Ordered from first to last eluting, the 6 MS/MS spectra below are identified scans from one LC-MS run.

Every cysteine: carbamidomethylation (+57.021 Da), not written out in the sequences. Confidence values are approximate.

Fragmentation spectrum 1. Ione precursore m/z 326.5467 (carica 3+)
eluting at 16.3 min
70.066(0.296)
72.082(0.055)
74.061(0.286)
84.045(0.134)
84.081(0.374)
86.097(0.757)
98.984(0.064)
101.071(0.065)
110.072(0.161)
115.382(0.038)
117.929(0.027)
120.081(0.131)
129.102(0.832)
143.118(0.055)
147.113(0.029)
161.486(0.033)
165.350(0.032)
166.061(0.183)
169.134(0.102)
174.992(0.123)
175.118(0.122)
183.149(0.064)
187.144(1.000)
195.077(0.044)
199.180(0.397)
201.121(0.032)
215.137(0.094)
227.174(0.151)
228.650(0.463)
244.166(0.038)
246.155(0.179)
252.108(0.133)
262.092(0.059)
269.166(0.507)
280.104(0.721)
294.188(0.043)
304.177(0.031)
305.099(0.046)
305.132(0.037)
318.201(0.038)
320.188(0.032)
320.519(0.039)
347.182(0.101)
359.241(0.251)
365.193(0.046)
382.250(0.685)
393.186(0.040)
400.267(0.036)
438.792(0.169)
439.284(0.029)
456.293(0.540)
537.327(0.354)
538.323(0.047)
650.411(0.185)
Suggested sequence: TIILHRPK - 99%
Bonds covered: 7 of 7; Protein match: Phosphoenolpyruvate carboxykinase [GTP] (PSYICH_LOCUS2945, A0A9P0G9B7)
Interpreted peaks:
70.066(0.296) "immonium P"
72.082(0.055) "unassigned"
74.061(0.286) "y1^2+"
84.045(0.134) "unassigned"
84.081(0.374) "immonium K-NH3"
86.097(0.757) "immonium L/I"
98.984(0.064) "unassigned"
101.071(0.065) "unassigned"
110.072(0.161) "immonium H"
115.382(0.038) "unassigned"
117.929(0.027) "unassigned"
120.081(0.131) "unassigned"
129.102(0.832) "y1-H2O"
143.118(0.055) "unassigned"
147.113(0.029) "y1"
161.486(0.033) "unassigned"
165.350(0.032) "unassigned"
166.061(0.183) "unassigned"
169.134(0.102) "unassigned"
174.992(0.123) "unassigned"
175.118(0.122) "unassigned"
183.149(0.064) "unassigned"
187.144(1.000) "a2"
195.077(0.044) "unassigned"
199.180(0.397) "internal II-CO"
201.121(0.032) "unassigned"
215.137(0.094) "b2"
227.174(0.151) "internal II"
228.650(0.463) "unassigned"
244.166(0.038) "y2"
246.155(0.179) "unassigned"
252.108(0.133) "unassigned"
262.092(0.059) "unassigned"
269.166(0.507) "y4^2+"
280.104(0.721) "unassigned"
294.188(0.043) "unassigned"
304.177(0.031) "unassigned"
305.099(0.046) "unassigned"
305.132(0.037) "unassigned"
318.201(0.038) "unassigned"
320.188(0.032) "unassigned"
320.519(0.039) "unassigned"
347.182(0.101) "unassigned"
359.241(0.251) "unassigned"
365.193(0.046) "unassigned"
382.250(0.685) "y6^2+"
393.186(0.040) "unassigned"
400.267(0.036) "y3"
438.792(0.169) "y7^2+"
439.284(0.029) "unassigned"
456.293(0.540) "unassigned"
537.327(0.354) "y4"
538.323(0.047) "unassigned"
650.411(0.185) "y5"

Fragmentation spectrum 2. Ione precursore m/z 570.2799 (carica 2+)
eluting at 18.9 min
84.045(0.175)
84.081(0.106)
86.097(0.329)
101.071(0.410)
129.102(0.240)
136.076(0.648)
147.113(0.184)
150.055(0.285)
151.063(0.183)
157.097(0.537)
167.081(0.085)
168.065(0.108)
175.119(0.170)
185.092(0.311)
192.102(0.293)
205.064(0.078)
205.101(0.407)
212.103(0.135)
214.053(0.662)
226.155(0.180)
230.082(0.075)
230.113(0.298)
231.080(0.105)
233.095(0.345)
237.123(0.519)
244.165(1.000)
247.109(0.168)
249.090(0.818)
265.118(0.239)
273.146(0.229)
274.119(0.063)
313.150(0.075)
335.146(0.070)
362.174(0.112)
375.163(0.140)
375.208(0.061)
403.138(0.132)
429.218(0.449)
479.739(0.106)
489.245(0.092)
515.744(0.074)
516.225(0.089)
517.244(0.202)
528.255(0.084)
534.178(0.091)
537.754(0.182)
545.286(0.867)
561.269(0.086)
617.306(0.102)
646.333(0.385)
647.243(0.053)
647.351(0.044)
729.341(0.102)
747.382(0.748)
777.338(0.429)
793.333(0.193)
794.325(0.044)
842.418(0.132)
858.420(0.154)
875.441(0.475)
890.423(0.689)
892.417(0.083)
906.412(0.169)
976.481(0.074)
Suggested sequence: YTQTTPLCR - 99%
Bonds covered: 7 of 8; Protein match: glutathione transferase (PSYICH_LOCUS2917, A0A9P0CLF4)
Interpreted peaks:
84.045(0.175) "immonium Q-NH3"
84.081(0.106) "unassigned"
86.097(0.329) "immonium L/I"
101.071(0.410) "immonium Q"
129.102(0.240) "unassigned"
136.076(0.648) "immonium Y"
147.113(0.184) "unassigned"
150.055(0.285) "unassigned"
151.063(0.183) "unassigned"
157.097(0.537) "unassigned"
167.081(0.085) "unassigned"
168.065(0.108) "unassigned"
175.119(0.170) "y1"
185.092(0.311) "unassigned"
192.102(0.293) "unassigned"
205.064(0.078) "unassigned"
205.101(0.407) "unassigned"
212.103(0.135) "unassigned"
214.053(0.662) "unassigned"
226.155(0.180) "unassigned"
230.082(0.075) "unassigned"
230.113(0.298) "unassigned"
231.080(0.105) "unassigned"
233.095(0.345) "unassigned"
237.123(0.519) "a2"
244.165(1.000) "unassigned"
247.109(0.168) "b2-H2O"
249.090(0.818) "unassigned"
265.118(0.239) "b2"
273.146(0.229) "y4^2+"
274.119(0.063) "unassigned"
313.150(0.075) "unassigned"
335.146(0.070) "y2"
362.174(0.112) "unassigned"
375.163(0.140) "b3-H2O"
375.208(0.061) "unassigned"
403.138(0.132) "unassigned"
429.218(0.449) "y7-H2O^2+"
479.739(0.106) "y8-H2O^2+"
489.245(0.092) "unassigned"
515.744(0.074) "unassigned"
516.225(0.089) "unassigned"
517.244(0.202) "unassigned"
528.255(0.084) "y4-NH3"
534.178(0.091) "unassigned"
537.754(0.182) "unassigned"
545.286(0.867) "y4"
561.269(0.086) "prec-H2O^2+"
617.306(0.102) "unassigned"
646.333(0.385) "y5"
647.243(0.053) "unassigned"
647.351(0.044) "unassigned"
729.341(0.102) "unassigned"
747.382(0.748) "y6"
777.338(0.429) "unassigned"
793.333(0.193) "unassigned"
794.325(0.044) "unassigned"
842.418(0.132) "unassigned"
858.420(0.154) "y7-NH3"
875.441(0.475) "y7"
890.423(0.689) "unassigned"
892.417(0.083) "unassigned"
906.412(0.169) "unassigned"
976.481(0.074) "y8"

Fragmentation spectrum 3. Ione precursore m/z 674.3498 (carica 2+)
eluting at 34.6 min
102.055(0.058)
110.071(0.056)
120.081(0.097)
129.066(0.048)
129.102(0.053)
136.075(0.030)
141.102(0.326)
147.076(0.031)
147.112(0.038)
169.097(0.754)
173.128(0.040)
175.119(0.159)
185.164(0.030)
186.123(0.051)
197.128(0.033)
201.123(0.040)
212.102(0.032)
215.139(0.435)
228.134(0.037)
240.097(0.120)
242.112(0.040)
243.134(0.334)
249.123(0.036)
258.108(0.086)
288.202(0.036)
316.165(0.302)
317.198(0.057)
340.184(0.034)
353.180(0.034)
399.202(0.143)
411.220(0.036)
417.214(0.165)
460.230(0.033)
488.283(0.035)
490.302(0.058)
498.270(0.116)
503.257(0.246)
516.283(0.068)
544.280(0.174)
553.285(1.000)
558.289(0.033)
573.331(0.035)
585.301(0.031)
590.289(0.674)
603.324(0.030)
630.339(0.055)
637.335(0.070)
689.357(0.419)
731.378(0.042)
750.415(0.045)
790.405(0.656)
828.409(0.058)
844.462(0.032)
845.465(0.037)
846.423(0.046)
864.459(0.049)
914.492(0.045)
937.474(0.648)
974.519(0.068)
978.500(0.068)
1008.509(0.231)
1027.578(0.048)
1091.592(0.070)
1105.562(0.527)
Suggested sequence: LEPAFTVSGEAAR - 99%
Bonds covered: 8 of 12; Protein match: Catalase (PSYICH_LOCUS2330, A0A9P0CCJ7)
Interpreted peaks:
102.055(0.058) "immonium E"
110.071(0.056) "unassigned"
120.081(0.097) "immonium F"
129.066(0.048) "unassigned"
129.102(0.053) "unassigned"
136.075(0.030) "unassigned"
141.102(0.326) "internal PA-CO"
147.076(0.031) "unassigned"
147.112(0.038) "unassigned"
169.097(0.754) "internal PA"
173.128(0.040) "internal TV-CO"
175.119(0.159) "y1"
185.164(0.030) "unassigned"
186.123(0.051) "unassigned"
197.128(0.033) "unassigned"
201.123(0.040) "internal TV"
212.102(0.032) "unassigned"
215.139(0.435) "a2"
228.134(0.037) "unassigned"
240.097(0.120) "internal GEA-H2O"
242.112(0.040) "unassigned"
243.134(0.334) "b2"
249.123(0.036) "internal FT"
258.108(0.086) "internal GEA"
288.202(0.036) "unassigned"
316.165(0.302) "internal PAF"
317.198(0.057) "unassigned"
340.184(0.034) "b3"
353.180(0.034) "unassigned"
399.202(0.143) "unassigned"
411.220(0.036) "b4"
417.214(0.165) "internal PAFT"
460.230(0.033) "y9-H2O^2+"
488.283(0.035) "unassigned"
490.302(0.058) "unassigned"
498.270(0.116) "unassigned"
503.257(0.246) "y5"
516.283(0.068) "internal PAFTV"
544.280(0.174) "y11-H2O^2+"
553.285(1.000) "y11^2+"
558.289(0.033) "b5"
573.331(0.035) "unassigned"
585.301(0.031) "unassigned"
590.289(0.674) "y6"
603.324(0.030) "unassigned"
630.339(0.055) "unassigned"
637.335(0.070) "unassigned"
689.357(0.419) "y7"
731.378(0.042) "unassigned"
750.415(0.045) "unassigned"
790.405(0.656) "y8"
828.409(0.058) "unassigned"
844.462(0.032) "unassigned"
845.465(0.037) "unassigned"
846.423(0.046) "unassigned"
864.459(0.049) "unassigned"
914.492(0.045) "unassigned"
937.474(0.648) "y9"
974.519(0.068) "unassigned"
978.500(0.068) "unassigned"
1008.509(0.231) "y10"
1027.578(0.048) "unassigned"
1091.592(0.070) "unassigned"
1105.562(0.527) "y11"

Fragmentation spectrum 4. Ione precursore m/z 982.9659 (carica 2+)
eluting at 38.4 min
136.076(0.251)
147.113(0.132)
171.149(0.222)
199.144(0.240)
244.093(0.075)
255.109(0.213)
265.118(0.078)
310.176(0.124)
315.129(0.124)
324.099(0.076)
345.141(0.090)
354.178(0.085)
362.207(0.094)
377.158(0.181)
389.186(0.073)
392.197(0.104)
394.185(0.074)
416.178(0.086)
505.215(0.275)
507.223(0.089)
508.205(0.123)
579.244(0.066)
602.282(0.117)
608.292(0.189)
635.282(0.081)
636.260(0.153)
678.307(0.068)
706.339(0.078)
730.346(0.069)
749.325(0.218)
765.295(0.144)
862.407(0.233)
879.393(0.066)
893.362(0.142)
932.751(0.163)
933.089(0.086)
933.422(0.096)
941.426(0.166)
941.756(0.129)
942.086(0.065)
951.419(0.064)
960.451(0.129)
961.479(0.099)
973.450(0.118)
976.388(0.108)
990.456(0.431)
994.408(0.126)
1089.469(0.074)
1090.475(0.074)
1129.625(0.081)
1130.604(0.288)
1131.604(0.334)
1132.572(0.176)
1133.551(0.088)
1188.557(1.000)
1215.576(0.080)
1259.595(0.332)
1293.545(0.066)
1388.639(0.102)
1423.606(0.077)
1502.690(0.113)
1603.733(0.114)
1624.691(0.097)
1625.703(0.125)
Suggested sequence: VVYTNEAPTPYQYEYK - 99%
Bonds covered: 11 of 15; Protein match: Uncharacterized protein (PSYICH_LOCUS3268, A0A9P0CLK8)
Interpreted peaks:
136.076(0.251) "immonium Y"
147.113(0.132) "y1"
171.149(0.222) "a2"
199.144(0.240) "b2"
244.093(0.075) "unassigned"
255.109(0.213) "unassigned"
265.118(0.078) "unassigned"
310.176(0.124) "y2"
315.129(0.124) "internal NEA"
324.099(0.076) "unassigned"
345.141(0.090) "internal TNE"
354.178(0.085) "unassigned"
362.207(0.094) "b3"
377.158(0.181) "unassigned"
389.186(0.073) "unassigned"
392.197(0.104) "unassigned"
394.185(0.074) "unassigned"
416.178(0.086) "internal TNEA"
505.215(0.275) "unassigned"
507.223(0.089) "unassigned"
508.205(0.123) "internal YTNE"
579.244(0.066) "unassigned"
602.282(0.117) "y4"
608.292(0.189) "unassigned"
635.282(0.081) "unassigned"
636.260(0.153) "unassigned"
678.307(0.068) "unassigned"
706.339(0.078) "b6"
730.346(0.069) "y5"
749.325(0.218) "unassigned"
765.295(0.144) "unassigned"
862.407(0.233) "unassigned"
879.393(0.066) "unassigned"
893.362(0.142) "unassigned"
932.751(0.163) "unassigned"
933.089(0.086) "unassigned"
933.422(0.096) "unassigned"
941.426(0.166) "unassigned"
941.756(0.129) "unassigned"
942.086(0.065) "unassigned"
951.419(0.064) "unassigned"
960.451(0.129) "unassigned"
961.479(0.099) "unassigned"
973.450(0.118) "unassigned"
976.388(0.108) "unassigned"
990.456(0.431) "y7"
994.408(0.126) "unassigned"
1089.469(0.074) "unassigned"
1090.475(0.074) "unassigned"
1129.625(0.081) "unassigned"
1130.604(0.288) "unassigned"
1131.604(0.334) "unassigned"
1132.572(0.176) "unassigned"
1133.551(0.088) "unassigned"
1188.557(1.000) "y9"
1215.576(0.080) "unassigned"
1259.595(0.332) "y10"
1293.545(0.066) "unassigned"
1388.639(0.102) "y11"
1423.606(0.077) "unassigned"
1502.690(0.113) "y12"
1603.733(0.114) "y13"
1624.691(0.097) "unassigned"
1625.703(0.125) "unassigned"

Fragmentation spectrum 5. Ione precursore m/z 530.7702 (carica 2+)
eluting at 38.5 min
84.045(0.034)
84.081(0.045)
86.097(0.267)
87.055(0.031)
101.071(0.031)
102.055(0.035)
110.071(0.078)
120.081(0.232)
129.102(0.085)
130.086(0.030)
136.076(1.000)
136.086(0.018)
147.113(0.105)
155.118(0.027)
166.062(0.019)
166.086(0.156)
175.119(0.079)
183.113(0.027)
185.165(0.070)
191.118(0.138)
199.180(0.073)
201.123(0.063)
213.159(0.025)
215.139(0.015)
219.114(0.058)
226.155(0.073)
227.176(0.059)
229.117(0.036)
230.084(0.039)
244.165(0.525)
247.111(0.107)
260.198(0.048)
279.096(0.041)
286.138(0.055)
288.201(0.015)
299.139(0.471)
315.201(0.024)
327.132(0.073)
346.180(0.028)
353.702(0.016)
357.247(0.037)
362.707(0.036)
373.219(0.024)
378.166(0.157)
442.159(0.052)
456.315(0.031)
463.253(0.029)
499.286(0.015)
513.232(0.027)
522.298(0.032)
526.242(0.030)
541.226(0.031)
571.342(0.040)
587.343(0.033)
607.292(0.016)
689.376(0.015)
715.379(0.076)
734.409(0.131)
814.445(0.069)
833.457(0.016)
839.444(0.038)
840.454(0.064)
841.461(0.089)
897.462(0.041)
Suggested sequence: YYYDVIPK - 99%
Bonds covered: 7 of 7; Protein match: Lysosomal Pro-X carboxypeptidase (PSYICH_LOCUS5281, A0A9P0CR01)
Interpreted peaks:
84.045(0.034) "unassigned"
84.081(0.045) "immonium K-NH3"
86.097(0.267) "immonium L/I"
87.055(0.031) "unassigned"
101.071(0.031) "unassigned"
102.055(0.035) "unassigned"
110.071(0.078) "unassigned"
120.081(0.232) "unassigned"
129.102(0.085) "y1-H2O"
130.086(0.030) "y1-NH3"
136.076(1.000) "immonium Y"
136.086(0.018) "unassigned"
147.113(0.105) "y1"
155.118(0.027) "unassigned"
166.062(0.019) "unassigned"
166.086(0.156) "unassigned"
175.119(0.079) "unassigned"
183.113(0.027) "unassigned"
185.165(0.070) "internal VI-CO"
191.118(0.138) "unassigned"
199.180(0.073) "unassigned"
201.123(0.063) "unassigned"
213.159(0.025) "internal VI"
215.139(0.015) "unassigned"
219.114(0.058) "unassigned"
226.155(0.073) "y2-H2O"
227.176(0.059) "unassigned"
229.117(0.036) "unassigned"
230.084(0.039) "unassigned"
244.165(0.525) "y2"
247.111(0.107) "unassigned"
260.198(0.048) "unassigned"
279.096(0.041) "internal YD"
286.138(0.055) "unassigned"
288.201(0.015) "unassigned"
299.139(0.471) "a2"
315.201(0.024) "unassigned"
327.132(0.073) "b2"
346.180(0.028) "unassigned"
353.702(0.016) "unassigned"
357.247(0.037) "y3"
362.707(0.036) "unassigned"
373.219(0.024) "unassigned"
378.166(0.157) "internal YDV"
442.159(0.052) "internal YYD"
456.315(0.031) "y4"
463.253(0.029) "unassigned"
499.286(0.015) "unassigned"
513.232(0.027) "unassigned"
522.298(0.032) "unassigned"
526.242(0.030) "unassigned"
541.226(0.031) "internal YYDV"
571.342(0.040) "y5"
587.343(0.033) "unassigned"
607.292(0.016) "unassigned"
689.376(0.015) "unassigned"
715.379(0.076) "unassigned"
734.409(0.131) "y6"
814.445(0.069) "unassigned"
833.457(0.016) "unassigned"
839.444(0.038) "unassigned"
840.454(0.064) "unassigned"
841.461(0.089) "unassigned"
897.462(0.041) "y7"

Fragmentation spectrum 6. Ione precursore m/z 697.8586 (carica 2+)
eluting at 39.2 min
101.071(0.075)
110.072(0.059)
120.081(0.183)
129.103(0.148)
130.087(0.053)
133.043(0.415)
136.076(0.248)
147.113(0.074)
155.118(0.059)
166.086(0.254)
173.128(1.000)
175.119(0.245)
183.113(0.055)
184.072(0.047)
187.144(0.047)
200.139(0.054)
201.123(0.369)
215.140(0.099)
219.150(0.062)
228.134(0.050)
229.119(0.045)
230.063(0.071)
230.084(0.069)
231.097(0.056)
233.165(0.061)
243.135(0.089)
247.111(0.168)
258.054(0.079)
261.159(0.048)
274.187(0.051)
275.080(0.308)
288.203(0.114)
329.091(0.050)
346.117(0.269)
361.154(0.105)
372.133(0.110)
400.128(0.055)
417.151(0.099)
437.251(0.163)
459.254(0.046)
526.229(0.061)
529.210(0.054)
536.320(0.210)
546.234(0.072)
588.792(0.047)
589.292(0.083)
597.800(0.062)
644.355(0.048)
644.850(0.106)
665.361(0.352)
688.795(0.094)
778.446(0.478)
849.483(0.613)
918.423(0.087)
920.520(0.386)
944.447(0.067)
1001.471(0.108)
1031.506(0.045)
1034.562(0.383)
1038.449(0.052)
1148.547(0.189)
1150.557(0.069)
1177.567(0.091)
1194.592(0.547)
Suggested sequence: TVCNAALEVYVR - 99%
Bonds covered: 10 of 11; Protein match: Acetyl-CoA carboxylase (PSYICH_LOCUS350, A0A9P0CJ11)
Interpreted peaks:
101.071(0.075) "unassigned"
110.072(0.059) "unassigned"
120.081(0.183) "unassigned"
129.103(0.148) "unassigned"
130.087(0.053) "unassigned"
133.043(0.415) "immonium C(cam)"
136.076(0.248) "immonium Y"
147.113(0.074) "unassigned"
155.118(0.059) "unassigned"
166.086(0.254) "unassigned"
173.128(1.000) "a2"
175.119(0.245) "y1"
183.113(0.055) "b2-H2O"
184.072(0.047) "unassigned"
187.144(0.047) "unassigned"
200.139(0.054) "unassigned"
201.123(0.369) "b2"
215.140(0.099) "internal LE-CO"
219.150(0.062) "unassigned"
228.134(0.050) "unassigned"
229.119(0.045) "internal EV"
230.063(0.071) "unassigned"
230.084(0.069) "unassigned"
231.097(0.056) "unassigned"
233.165(0.061) "unassigned"
243.135(0.089) "internal LE"
247.111(0.168) "unassigned"
258.054(0.079) "unassigned"
261.159(0.048) "unassigned"
274.187(0.051) "y2"
275.080(0.308) "internal CN"
288.203(0.114) "unassigned"
329.091(0.050) "unassigned"
346.117(0.269) "internal CNA"
361.154(0.105) "b3"
372.133(0.110) "unassigned"
400.128(0.055) "unassigned"
417.151(0.099) "unassigned"
437.251(0.163) "y3"
459.254(0.046) "unassigned"
526.229(0.061) "unassigned"
529.210(0.054) "b5-NH3"
536.320(0.210) "y4"
546.234(0.072) "b5"
588.792(0.047) "y10-H2O^2+"
589.292(0.083) "y10-NH3^2+"
597.800(0.062) "y10^2+"
644.355(0.048) "unassigned"
644.850(0.106) "unassigned"
665.361(0.352) "y5"
688.795(0.094) "unassigned"
778.446(0.478) "y6"
849.483(0.613) "y7"
918.423(0.087) "unassigned"
920.520(0.386) "y8"
944.447(0.067) "unassigned"
1001.471(0.108) "unassigned"
1031.506(0.045) "unassigned"
1034.562(0.383) "y9"
1038.449(0.052) "unassigned"
1148.547(0.189) "unassigned"
1150.557(0.069) "unassigned"
1177.567(0.091) "y10-NH3"
1194.592(0.547) "y10"

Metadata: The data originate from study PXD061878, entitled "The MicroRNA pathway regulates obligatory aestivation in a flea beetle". Material from Psylliodes chrysocephalus was analysed. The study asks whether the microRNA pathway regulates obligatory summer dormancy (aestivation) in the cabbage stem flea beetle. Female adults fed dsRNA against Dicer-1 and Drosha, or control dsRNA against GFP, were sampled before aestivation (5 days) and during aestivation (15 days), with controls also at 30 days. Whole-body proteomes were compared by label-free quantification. Sample conditions: material: whole body, adult females (pool of 4). Protease for the digest: trypsin. Acquired on Q Exactive with HCD.